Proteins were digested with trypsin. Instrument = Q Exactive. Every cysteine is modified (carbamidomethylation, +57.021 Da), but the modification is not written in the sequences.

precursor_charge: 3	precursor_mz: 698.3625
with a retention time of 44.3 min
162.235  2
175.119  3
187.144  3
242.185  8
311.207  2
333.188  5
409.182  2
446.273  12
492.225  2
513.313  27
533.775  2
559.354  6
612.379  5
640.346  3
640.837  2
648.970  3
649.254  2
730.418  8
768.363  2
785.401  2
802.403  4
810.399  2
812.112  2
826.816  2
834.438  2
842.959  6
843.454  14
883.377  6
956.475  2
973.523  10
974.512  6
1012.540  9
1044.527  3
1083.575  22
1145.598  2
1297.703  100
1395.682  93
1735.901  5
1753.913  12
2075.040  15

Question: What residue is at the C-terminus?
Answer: Arginine, R.

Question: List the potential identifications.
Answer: LKS[Phospho]PSKLNTAENGNILASR
P(correct): 99%

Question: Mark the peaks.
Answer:
- 1753.913: y17-H3PO4
- 446.273: y4
- 973.523: y9
- 730.418: y7
- 242.185: b2
- 842.959: y16^2
- 559.354: y5
- 333.188: y3
- 1044.527: y10
- 175.119: y1
- 1145.598: y11
- 956.475: y9-NH3
- 834.438: b7
- 311.207: b3-H3PO4
- 409.182: b3

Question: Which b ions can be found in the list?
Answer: b2, b3 and b7.